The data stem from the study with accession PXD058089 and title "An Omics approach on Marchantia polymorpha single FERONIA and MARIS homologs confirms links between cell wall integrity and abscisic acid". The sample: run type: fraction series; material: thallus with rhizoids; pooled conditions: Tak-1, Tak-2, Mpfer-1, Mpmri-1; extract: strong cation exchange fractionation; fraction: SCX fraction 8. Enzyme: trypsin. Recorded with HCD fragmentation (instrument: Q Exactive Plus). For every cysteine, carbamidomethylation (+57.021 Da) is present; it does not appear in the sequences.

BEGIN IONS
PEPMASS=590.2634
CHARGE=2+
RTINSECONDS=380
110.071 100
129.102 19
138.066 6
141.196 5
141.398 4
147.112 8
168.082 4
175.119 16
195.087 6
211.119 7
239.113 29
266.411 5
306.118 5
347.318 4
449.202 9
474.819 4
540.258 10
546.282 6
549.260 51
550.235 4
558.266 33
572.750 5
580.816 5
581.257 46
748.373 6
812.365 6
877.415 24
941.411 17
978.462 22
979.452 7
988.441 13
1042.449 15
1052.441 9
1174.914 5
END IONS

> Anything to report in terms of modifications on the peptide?
Yes, record oxidation on M5.

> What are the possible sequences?
HTEYM[Oxidation]QQAR, firm

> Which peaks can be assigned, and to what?
110.071 immonium H, 175.119 y_1, 211.119 a_2, 239.113 b_2, 558.266 p-CH4SO^2+, 581.257 p-H2O^2+, 748.373 y_6-CH4SO, 812.365 y_6, 877.415 y_7-CH4SO, 941.411 y_7, 978.462 y_8-CH4SO, 1042.449 y_8

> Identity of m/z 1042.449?
The signal at m/z 1042.449 is annotated y_8: the last 8 residues (TEYMQQAR), charge 1+.